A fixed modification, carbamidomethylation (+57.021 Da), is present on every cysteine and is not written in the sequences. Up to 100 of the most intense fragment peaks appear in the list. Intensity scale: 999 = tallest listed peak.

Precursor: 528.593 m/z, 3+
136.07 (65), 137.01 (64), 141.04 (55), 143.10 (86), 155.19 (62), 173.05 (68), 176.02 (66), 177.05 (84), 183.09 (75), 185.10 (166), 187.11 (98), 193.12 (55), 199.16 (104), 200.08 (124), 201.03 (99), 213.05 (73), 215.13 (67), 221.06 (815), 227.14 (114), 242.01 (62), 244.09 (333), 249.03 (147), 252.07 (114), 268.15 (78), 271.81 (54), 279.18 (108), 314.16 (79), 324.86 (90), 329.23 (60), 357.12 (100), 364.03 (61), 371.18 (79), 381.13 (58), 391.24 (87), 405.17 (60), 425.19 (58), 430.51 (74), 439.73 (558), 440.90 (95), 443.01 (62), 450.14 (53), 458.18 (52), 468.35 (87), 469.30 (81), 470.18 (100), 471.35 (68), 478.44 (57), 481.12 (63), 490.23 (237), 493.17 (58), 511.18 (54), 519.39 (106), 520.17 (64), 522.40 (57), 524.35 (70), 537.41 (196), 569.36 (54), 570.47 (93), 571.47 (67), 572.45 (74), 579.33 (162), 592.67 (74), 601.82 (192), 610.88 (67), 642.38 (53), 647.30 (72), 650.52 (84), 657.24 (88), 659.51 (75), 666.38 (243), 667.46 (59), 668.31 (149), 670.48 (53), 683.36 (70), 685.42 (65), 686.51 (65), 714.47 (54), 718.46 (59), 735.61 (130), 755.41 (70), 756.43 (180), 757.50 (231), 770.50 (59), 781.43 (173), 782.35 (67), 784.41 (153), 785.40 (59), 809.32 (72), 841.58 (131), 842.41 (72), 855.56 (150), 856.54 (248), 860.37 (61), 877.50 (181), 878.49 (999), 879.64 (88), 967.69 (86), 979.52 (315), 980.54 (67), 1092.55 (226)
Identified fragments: 185.10 -> y1 | 314.16 -> y2 | 537.41 -> y4 | 666.38 -> y5 | 781.43 -> y6 | 391.24 -> y6(2+) | 878.49 -> y7 | 439.73 -> y7(2+) | 979.52 -> y8 | 490.23 -> y8(2+) | 1092.55 -> y9 | 610.88 -> y10(2+) | 668.31 -> y11(2+) | 249.03 -> b2 | 524.35 -> b9(2+) | 519.39 -> y4-H2O | 601.82 -> y10-H2O(2+) | 221.06 -> a2 | 667.46 -> y5 M+1 | 782.35 -> y6 M+1 | 879.64 -> y7 M+1 | 980.54 -> y8 M+1
Top candidate: TFDQLTPDESK(+8.01)ER(+10.01)
Confidence: 99%
Modified residues: a heavy SILAC label on K11 and a heavy SILAC label on R13
Theoretical neutral mass: 1582.7594 Da
Matched intensity: 43%
Bond coverage: 10 of 12
Stretches of unproven order: T1-F2, S10-K11

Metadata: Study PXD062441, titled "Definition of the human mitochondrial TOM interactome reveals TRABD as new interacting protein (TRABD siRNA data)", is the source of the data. Material from Homo sapiens was analysed. The sample: strain: HEK293 Flp-In T-REx; material: whole cell lysate; medium: SILAC DMEM high glucose with 10% dialyzed FBS; time: 72 h after siRNA transfection; silac mix: TRABD siRNA versus non-targeting siRNA. Cleavage enzyme: trypsin. Fragmentation by HCD; spectra measured on Orbitrap Ascend. Low-resolution MS/MS; allow 0.5 m/z on fragment masses.